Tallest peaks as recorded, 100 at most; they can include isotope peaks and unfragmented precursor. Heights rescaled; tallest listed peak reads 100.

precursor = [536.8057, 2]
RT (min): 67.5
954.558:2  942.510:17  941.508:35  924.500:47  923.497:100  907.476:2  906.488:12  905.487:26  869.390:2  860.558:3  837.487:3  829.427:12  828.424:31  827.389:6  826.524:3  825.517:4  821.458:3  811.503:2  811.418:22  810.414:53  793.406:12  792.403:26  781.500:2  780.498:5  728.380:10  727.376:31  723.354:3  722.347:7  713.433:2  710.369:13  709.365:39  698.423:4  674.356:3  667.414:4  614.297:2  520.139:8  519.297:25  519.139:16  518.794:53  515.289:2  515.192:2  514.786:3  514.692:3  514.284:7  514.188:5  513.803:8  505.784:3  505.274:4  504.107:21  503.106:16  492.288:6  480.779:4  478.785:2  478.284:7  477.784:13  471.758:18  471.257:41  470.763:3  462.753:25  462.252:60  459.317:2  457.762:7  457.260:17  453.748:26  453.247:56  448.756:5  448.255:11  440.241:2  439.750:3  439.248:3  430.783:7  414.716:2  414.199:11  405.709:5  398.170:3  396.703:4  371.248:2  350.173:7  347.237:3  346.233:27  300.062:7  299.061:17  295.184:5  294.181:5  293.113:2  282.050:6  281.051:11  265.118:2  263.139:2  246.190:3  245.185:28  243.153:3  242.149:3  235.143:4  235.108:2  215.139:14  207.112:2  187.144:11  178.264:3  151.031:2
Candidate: EYIHALTLL, probability 99%
Chemical formula: C51H81N11O14
Mass error: +0.4 ppm
Intensity explained: 54%
Backbone bonds with an ion: 6 of 8
Protein: Exocyst complex component 4 (EXOC4, Q96A65)
Position in protein: 924-932
Observed mass: 1071.597 Da
Peak assignments: y_2 = 245.185, y_3 = 346.233, y_4 = 459.317, y_6 = 667.414, y_7 = 780.498, b_2 = 293.113, b_5 = 614.297, b_6 = 727.376, b_7 = 828.424, b_7^2+ = 414.716, b_8 = 941.508, b_8^2+ = 471.257, b_6-H2O = 709.365, b_7-H2O = 810.414, b_7-H2O^2+ = 405.709, b_8-H2O = 923.497, b_8-H2O^2+ = 462.252, a_2 = 265.118, int. LT-CO = 187.144, int. LT = 215.139, y_2 isotope = 246.190, y_3 isotope = 347.237, b_8-H2O^2+ isotope = 462.753, b_8^2+ isotope = 471.758, b_6-H2O isotope = 710.369, b_6 isotope = 728.380, y_7 isotope = 781.500, b_7-H2O isotope = 811.418, b_7 isotope = 829.427, b_8-H2O isotope = 924.500, b_8 isotope = 942.510

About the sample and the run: Source species: Homo sapiens. HLA class I and II immunoaffinity purification (W6/32, Tü39, L243); peptides analysed in technical replicates on nanoElute-timsTOF Pro in PASEF mode with CID, or on Ultimate 3000-Orbitrap Fusion Lumos with CID/HCD, 90 min gradient. Experimental condition: extract: HLA ligand immunoaffinity purification; method: Orbitrap Fusion Lumos DDA. The spectra come from peptides that were not subjected to protease digestion. Peptides were fragmented with CID.